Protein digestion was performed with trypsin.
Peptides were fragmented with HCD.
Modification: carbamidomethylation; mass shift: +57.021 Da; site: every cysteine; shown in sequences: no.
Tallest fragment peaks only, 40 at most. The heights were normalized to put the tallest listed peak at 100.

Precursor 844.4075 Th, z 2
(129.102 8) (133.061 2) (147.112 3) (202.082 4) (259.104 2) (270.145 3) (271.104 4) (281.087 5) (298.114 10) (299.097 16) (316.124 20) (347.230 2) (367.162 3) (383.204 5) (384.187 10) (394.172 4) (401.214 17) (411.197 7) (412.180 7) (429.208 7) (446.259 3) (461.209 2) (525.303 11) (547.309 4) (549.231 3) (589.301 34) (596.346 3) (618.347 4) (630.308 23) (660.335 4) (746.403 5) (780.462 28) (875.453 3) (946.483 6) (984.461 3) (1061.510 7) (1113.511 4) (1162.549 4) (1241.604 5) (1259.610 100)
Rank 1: SNGGIPTDAEQATGLEK (confidence 0.99)
Modified residues: none
Chemical formula: C69H114N20O29
Monoisotopic mass: 1686.8061 Da
Error: -3.3 ppm
Explained intensity: 67%
Order not shown by the fragments: S1-N2, G14-E16
Identified fragments: 1259.610 (y(12)), 630.308 (y(12) 2+), 316.124 (b(4)), 401.214 (a(5)), 299.097 (b(4)-NH3), 298.114 (b(4)-H2O), 129.102 (y(1)-H2O), 429.208 (b(5)), 411.197 (b(5)-H2O), 412.180 (b(5)-NH3), 1061.510 (y(10)), 946.483 (y(9)), 1241.604 (y(12)-H2O), 746.403 (y(7)), 202.082 (b(2)), 1162.549 (y(11)), 618.347 (y(6)), 547.309 (y(5)), 875.453 (y(8)), 446.259 (y(4)), 147.112 (y(1)), 259.104 (b(3))